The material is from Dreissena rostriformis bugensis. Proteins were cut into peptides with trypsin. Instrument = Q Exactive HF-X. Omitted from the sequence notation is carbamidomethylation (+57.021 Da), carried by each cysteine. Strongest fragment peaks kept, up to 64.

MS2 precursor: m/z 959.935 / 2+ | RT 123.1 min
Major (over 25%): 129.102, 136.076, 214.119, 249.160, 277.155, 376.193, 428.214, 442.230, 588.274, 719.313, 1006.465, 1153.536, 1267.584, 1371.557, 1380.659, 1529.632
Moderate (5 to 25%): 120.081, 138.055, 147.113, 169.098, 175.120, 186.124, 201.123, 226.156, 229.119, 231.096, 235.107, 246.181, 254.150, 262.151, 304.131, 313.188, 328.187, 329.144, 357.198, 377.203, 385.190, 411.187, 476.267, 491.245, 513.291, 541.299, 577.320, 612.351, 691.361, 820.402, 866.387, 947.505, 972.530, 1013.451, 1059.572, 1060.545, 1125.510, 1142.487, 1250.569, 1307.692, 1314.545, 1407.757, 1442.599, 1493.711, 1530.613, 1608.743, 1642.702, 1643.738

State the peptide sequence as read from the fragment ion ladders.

The 2+ precursor ion, m/z 959.935, has neutral mass 1917.855 Da.

y series, C-terminal end first, starting from the mass of water plus a proton (19.018):
y1 175.120: +156.102 = R
y2 262.151: +87.031 = S
y3 376.193: +114.042 = N
y5 588.274: +212.081 = a gap, perhaps D + P
y6 719.313: +131.039 = M
y7 866.387: +147.074 = F
y8 1013.451: +147.064 = F
y9 1142.487: +129.036 = E
y11 1314.545: +172.058 = a gap, perhaps D + G
y12 1371.557: +57.012 = G
y13 1442.599: +71.042 = A
y14 1529.632: +87.033 = S
y15 1642.702: +113.070 = L/I
The whole peptide (MH+) lies 276.16 above the last y ion, matching a gap, perhaps L/I + Y

What the steps support is <276.16>LSAG<172.058>EFFM<212.081>NSR; they leave the rest open. L = Leu or Ile.

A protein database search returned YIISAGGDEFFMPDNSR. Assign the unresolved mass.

276.16 = YI (calculated 276.147)
172.058 = GD (calculated 172.048)
212.081 = PD (calculated 212.080)
Peptide mass: 1917.857 Da (calculated).

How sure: very strong, 99%
Fragment ions: 249.160 -> a2, 588.274 -> y5, 277.155 -> b2, 136.076 -> immonium Y, 1371.557 -> y12, 719.313 -> y6, 376.193 -> y3, 1529.632 -> y14, 866.387 -> y7, 1142.487 -> y9, 1013.451 -> y8, 1442.599 -> y13, 120.081 -> immonium F, 1314.545 -> y11, 201.123 -> internal IS, 175.120 -> y1, 1642.702 -> y15, 262.151 -> y2